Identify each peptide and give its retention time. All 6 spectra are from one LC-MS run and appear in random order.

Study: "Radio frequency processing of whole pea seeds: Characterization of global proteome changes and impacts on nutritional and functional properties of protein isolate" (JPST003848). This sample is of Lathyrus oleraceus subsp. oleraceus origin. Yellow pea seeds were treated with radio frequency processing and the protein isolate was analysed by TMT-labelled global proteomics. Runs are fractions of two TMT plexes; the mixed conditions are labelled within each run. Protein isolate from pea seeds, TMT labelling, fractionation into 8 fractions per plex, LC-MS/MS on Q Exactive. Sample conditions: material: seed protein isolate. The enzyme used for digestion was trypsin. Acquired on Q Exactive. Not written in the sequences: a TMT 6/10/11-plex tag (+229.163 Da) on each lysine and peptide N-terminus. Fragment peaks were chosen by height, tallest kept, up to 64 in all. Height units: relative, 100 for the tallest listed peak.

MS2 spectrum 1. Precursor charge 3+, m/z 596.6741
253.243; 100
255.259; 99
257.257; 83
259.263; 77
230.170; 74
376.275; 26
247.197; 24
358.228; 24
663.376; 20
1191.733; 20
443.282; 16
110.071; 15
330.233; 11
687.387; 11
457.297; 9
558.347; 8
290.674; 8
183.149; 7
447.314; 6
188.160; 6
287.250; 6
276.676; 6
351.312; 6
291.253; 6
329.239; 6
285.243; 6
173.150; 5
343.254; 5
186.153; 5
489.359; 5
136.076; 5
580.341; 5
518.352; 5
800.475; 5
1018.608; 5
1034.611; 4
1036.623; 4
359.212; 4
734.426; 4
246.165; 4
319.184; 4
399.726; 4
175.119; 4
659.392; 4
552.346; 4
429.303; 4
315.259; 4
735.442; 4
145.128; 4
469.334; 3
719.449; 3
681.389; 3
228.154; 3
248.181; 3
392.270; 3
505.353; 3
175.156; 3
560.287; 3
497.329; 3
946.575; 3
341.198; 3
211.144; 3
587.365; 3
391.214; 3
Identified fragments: 376.28 y1 +K; 447.31 y2 +A; 518.35 y3 +A; 734.43 y5 +SE; 329.24 b1 +V; 443.28 b2 +N; 580.34 b3 +H; 290.67 b3^2; 681.39 b4 +T; 341.20 b4^2; 429.30 y2-H2O; 663.38 b4-H2O; 552.35 a3; 110.07 imm. H; 136.08 imm. Y; 230.17 whole tag
Candidate peptides:
1) VNHTYPLSEAAK (very strong, 99%)
Eluted at 37.8 min

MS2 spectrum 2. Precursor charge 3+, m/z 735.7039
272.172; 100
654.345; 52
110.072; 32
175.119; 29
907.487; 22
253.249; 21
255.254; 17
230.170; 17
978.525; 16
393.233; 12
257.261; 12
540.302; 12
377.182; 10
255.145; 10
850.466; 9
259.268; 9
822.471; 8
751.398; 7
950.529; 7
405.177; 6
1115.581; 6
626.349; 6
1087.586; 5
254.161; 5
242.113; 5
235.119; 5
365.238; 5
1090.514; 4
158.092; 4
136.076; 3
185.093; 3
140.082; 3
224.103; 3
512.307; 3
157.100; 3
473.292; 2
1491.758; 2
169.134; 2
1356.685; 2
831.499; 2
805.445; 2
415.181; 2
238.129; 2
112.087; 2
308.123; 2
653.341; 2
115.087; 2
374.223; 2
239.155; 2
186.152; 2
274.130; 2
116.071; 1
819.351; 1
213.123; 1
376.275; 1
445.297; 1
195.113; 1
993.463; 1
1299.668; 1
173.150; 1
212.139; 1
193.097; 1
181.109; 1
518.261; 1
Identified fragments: 175.12 y1 +R; 272.17 y2 +P; 993.46 y9; 1090.51 y10 +P; 393.23 b1 +Y; 540.30 b2 +F; 654.35 b3 +N; 751.40 b4 +P; 850.47 b5 +V; 907.49 b6 +G; 978.53 b7 +A; 1115.58 b8 +H; 1299.67 b10 +PS; 1356.69 b11 +G; 158.09 y1-NH3; 254.16 y2-H2O; 255.15 y2-NH3; 365.24 a1; 512.31 a2; 626.35 a3; 822.47 a5; 950.53 a7; 1087.59 a8; 185.09 int(PS); 224.10 int(PSG-H2O); 235.12 int(HP); 242.11 int(PSG); 308.12 int(SGY); 405.18 int(PSGY); 415.18 int(IGED); 518.26 int(PSGYI); 110.07 imm. H; 112.09 imm. R-NH3; 136.08 imm. Y; 230.17 whole tag
Candidate peptides:
1) YFNPVGAHPSGYIGEDPR (very strong, 99%)
Eluted at 49.9 min

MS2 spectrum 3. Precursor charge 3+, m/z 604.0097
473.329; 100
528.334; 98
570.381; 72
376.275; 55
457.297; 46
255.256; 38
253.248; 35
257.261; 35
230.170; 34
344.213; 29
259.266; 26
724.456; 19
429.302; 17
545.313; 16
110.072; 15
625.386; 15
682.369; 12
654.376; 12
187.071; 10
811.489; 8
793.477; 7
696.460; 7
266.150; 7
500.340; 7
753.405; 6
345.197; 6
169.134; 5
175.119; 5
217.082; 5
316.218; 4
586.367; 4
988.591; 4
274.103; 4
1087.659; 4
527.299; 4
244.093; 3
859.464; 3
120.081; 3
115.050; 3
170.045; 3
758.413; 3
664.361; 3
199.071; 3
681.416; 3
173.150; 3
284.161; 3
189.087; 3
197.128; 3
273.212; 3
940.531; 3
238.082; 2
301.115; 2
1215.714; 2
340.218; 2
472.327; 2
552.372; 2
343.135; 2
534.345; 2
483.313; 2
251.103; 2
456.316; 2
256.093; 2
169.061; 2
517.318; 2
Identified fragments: 376.28 y1 +K; 473.33 y2 +P; 570.38 y3 +P; 344.21 b1 +N; 457.30 b2 +L; 528.33 b3 +A; 625.39 b4 +P; 724.46 b5 +V; 811.49 b6 +S; 940.53 b7 +E; 552.37 y3-H2O; 681.42 y4-H2O; 793.48 b6-H2O; 316.22 a1; 429.30 a2; 500.34 a3; 696.46 a5; 115.05 int(GG); 169.06 int(EG-H2O); 169.13 int(PV-CO); 187.07 int(EG); 189.09 int(SE-CO); 197.13 int(PV); 199.07 int(SE-H2O); 217.08 int(SE); 244.09 int(EGG); 256.09 int(SEG-H2O); 266.15 int(PVS-H2O); 274.10 int(SEG); 284.16 int(PVS); 301.12 int(EGGG); 230.17 whole tag
Candidate peptides:
1) NLAPVSEGGGEPPK (very strong, 99%)
Eluted at 43.9 min

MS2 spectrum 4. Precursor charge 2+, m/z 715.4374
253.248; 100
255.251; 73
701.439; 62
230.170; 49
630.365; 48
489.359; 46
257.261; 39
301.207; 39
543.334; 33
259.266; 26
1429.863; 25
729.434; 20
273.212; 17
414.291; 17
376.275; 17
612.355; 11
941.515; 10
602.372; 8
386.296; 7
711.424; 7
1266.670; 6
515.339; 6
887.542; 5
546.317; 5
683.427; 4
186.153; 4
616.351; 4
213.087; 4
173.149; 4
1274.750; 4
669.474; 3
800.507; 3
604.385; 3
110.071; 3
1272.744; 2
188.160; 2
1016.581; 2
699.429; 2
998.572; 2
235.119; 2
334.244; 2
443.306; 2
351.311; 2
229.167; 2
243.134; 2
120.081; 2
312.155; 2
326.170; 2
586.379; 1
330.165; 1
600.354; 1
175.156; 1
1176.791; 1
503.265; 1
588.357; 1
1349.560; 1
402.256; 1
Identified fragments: 376.28 y1 +K; 489.36 y2 +L; 604.39 y3 +D; 701.44 y4 +P; 800.51 y5 +V; 887.54 y6 +S; 1016.58 y7 +E; 301.21 b1 +A; 414.29 b2 +I; 543.33 b3 +E; 630.37 b4 +S; 729.43 b5 +V; 941.52 b7 +PD; 586.38 y3-H2O; 683.43 y4-H2O; 998.57 y7-H2O; 612.36 b4-H2O; 711.42 b5-H2O; 273.21 a1; 386.30 a2; 515.34 a3; 602.37 a4; 1429.86 prec; 213.09 int(PD); 243.13 int(IE); 312.16 int(VPD); 326.17 int(PDL); 330.17 int(IES); 230.17 whole tag
Candidate peptides:
1) AIESVPDLK (very strong, 99%)
Eluted at 53.6 min

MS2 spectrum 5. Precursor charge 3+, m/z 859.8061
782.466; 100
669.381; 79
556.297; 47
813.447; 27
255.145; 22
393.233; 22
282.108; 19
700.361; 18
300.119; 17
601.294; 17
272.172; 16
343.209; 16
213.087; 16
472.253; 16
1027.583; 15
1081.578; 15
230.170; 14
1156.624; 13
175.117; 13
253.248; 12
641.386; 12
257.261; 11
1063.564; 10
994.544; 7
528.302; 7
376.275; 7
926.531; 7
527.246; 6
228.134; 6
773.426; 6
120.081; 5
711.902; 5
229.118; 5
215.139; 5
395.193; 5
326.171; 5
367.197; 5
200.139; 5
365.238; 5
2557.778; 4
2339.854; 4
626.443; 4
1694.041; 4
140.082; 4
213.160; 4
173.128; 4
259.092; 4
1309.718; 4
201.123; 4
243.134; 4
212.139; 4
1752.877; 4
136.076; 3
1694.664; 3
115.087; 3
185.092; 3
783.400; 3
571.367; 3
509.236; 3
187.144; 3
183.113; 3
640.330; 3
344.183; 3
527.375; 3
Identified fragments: 175.12 y1 +R; 272.17 y2 +P; 343.21 y3 +A; 472.25 y4 +E; 601.29 y5 +E; 700.36 y6 +V; 813.45 y7 +L; 926.53 y8 +L; 1027.58 y9 +T; 1156.62 y10 +E; 393.23 b1 +Y; 556.30 b2 +Y; 669.38 b3 +I; 782.47 b4 +L; 994.54 b6 +PD; 1081.58 b7 +S; 255.15 y2-NH3; 1063.56 b7-H2O; 365.24 a1; 528.30 a2; 641.39 a3; 173.13 int(SL-CO); 183.11 int(SL-H2O); 185.09 int(PD-CO); 187.14 int(TL-CO); 200.14 int(LN-CO); 201.12 int(SL); 213.09 int(PD); 213.16 int(LV); 215.14 int(TL); 228.13 int(LN); 229.12 int(VE); 243.13 int(LE); 259.09 int(EE); 282.11 int(PDS-H2O); 300.12 int(PDS); 326.17 int(LPD); 344.18 int(LET); 527.25 int(PDSLN); 640.33 int(PDSLNL); 136.08 imm. Y; 230.17 whole tag
Candidate peptides:
1) YYILPDSLNLETLLVEEAPR (very strong, 99%)
Eluted at 97.3 min

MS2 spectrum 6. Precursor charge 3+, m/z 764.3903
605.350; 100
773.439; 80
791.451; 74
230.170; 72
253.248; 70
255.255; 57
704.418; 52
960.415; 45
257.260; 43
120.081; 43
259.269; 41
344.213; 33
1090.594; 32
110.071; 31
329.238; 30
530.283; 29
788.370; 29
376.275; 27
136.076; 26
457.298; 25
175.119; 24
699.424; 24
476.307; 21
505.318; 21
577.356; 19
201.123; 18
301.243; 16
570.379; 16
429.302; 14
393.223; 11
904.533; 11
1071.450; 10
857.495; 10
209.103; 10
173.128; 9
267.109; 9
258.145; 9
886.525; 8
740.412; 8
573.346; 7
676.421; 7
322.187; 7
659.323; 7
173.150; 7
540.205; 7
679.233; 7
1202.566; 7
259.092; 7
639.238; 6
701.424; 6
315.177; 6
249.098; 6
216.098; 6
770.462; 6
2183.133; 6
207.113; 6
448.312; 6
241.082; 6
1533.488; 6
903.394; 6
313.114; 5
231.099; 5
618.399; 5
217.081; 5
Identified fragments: 175.12 y1 +R; 322.19 y2 +F; 393.22 y3 +A; 530.28 y4 +H; 659.32 y5 +E; 788.37 y6 +E; 903.39 y7 +D; 960.42 y8 +G; 329.24 b1 +V; 476.31 b2 +F; 605.35 b3 +E; 704.42 b4 +V; 791.45 b5 +S; 904.53 b6 +L; 1090.59 b8 +AD; 1071.45 y9-NH3; 773.44 b5-H2O; 886.53 b6-H2O; 301.24 a1; 448.31 a2; 577.36 a3; 676.42 a4; 173.13 int(SL-CO); 201.12 int(SL); 209.10 int(HA); 231.10 int(EE-CO); 241.08 int(EE-H2O); 249.10 int(EH-H2O); 259.09 int(EE); 267.11 int(EH); 110.07 imm. H; 120.08 imm. F; 230.17 whole tag
Candidate peptides:
1) VFEVSLADLQGDEEHAFR (very strong, 99%)
Eluted at 70.6 min